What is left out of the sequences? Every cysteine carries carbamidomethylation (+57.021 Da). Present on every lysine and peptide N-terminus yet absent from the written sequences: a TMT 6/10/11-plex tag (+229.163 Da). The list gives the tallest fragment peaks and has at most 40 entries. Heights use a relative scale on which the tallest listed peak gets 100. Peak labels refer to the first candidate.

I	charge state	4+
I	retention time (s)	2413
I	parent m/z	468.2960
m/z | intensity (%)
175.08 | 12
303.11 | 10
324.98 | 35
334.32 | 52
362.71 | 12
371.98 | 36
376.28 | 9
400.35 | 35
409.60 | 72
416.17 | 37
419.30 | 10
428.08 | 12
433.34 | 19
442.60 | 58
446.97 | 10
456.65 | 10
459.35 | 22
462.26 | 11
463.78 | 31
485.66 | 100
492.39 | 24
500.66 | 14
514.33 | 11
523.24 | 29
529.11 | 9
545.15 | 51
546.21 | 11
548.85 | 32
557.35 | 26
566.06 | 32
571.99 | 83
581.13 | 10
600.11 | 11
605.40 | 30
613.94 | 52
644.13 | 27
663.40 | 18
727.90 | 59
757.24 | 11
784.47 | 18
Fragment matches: 175.08 (y1), 303.11 (y2), 371.98 (b5+++ or b2++), 409.60 (b6+++), 416.17 (y3), 442.60 (b7+++), 463.78 (parent-H2O++++), 485.66 (b8+++), 500.66 (b4++ or y8++), 545.15 (y4), 546.21 (y4 M+1), 557.35 (b5++), 566.06 (b10+++), 613.94 (b6++), 644.13 (y5), 663.40 (b7++), 727.90 (b8++), 757.24 (y6), 784.47 (b9++)
Assignment: RKQELLVEIQR [almost certain, 99%]
PTMs: only the fixed ones
Formula: C77[13C]8H150N22[15N]2O22
Calculated monoisotopic mass: 1869.1566 Da
Mass error: -0.9 ppm
Backbone bonds with an ion: 6 of 10
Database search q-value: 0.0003
Protein: Cytohesin-2 (Cyth2, P63034)
Residues the ladder does not order: R1-L5

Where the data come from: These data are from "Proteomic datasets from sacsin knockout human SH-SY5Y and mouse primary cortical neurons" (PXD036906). The sample is from Mus musculus. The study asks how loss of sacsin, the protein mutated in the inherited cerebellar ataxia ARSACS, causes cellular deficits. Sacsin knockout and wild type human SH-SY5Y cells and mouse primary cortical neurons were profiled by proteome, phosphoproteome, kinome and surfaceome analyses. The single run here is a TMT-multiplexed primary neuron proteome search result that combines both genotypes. Digested with trypsin. The fragments were produced by CID. The fragment scans are low resolution (about ±0.5 m/z).